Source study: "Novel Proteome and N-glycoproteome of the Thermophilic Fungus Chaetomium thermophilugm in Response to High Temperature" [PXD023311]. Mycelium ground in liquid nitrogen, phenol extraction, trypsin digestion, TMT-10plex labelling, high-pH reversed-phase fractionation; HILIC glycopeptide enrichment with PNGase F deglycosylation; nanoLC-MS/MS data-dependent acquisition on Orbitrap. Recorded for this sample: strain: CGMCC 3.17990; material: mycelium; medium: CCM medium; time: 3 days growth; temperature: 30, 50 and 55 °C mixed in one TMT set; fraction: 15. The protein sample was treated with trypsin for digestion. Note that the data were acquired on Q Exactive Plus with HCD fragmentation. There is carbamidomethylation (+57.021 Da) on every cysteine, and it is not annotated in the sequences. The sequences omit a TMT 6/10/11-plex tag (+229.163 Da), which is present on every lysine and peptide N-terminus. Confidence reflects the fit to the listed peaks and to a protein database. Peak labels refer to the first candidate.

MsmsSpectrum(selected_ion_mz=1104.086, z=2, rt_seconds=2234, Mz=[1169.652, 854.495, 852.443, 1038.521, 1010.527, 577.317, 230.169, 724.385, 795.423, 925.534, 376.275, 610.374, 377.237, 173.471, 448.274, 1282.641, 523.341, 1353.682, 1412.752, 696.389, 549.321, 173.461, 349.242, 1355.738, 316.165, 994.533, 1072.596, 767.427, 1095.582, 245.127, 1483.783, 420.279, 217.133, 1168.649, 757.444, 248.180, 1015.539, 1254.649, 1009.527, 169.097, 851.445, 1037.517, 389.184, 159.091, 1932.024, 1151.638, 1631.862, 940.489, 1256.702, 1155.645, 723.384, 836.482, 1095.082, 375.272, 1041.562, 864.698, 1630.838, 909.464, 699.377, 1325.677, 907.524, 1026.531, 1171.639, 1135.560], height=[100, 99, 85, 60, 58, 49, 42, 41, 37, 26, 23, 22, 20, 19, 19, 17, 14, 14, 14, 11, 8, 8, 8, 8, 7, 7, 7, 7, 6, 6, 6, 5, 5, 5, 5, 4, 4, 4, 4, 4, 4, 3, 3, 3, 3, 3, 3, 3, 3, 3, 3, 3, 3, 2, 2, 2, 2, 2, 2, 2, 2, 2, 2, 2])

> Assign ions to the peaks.
immonium W 159.09
int(AP) 169.10
int(PF-CO) 217.13
cleaved tag 230.17
int(PF) 245.13
int(PFA) 316.17
a1+ 349.24
y1+ 376.28
b1+ 377.24
a2+ 420.28
b2+ 448.27
y2+ 523.34
a3+ 549.32
b3+ 577.32
y3+ 610.37
a4+ 696.39
b4+ 724.39
y4+ 757.44
a5+ 767.43
b5+ 795.42
y5-H2O+ 836.48
b6+ 852.44
y5+ 854.50
y6-H2O+ 907.52
y6+ 925.53
a7+ 1010.53
b7+ 1038.52
y7+ 1072.60
p-H2O++ 1095.08
p-NH3++ 1095.58
y8-H2O+ 1151.64
y8+ 1169.65
a9+ 1254.65
b9+ 1282.64
a10+ 1325.68
b10+ 1353.68
y9+ 1355.74
y10+ 1412.75
y11+ 1483.78

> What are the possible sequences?
FAEFAGWPFAPFSFK
Reliability: 0.99

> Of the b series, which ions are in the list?
b1, b2, b3, b4, b5, b6, b7, b9 and b10.

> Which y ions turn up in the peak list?
y1, y2, y3, y4, y5, y6, y7, y8, y9, y10 and y11.

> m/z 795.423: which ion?
At m/z 795.423 the ion is b5+, which denotes the first 5 residues (FAEFA), charge 1+.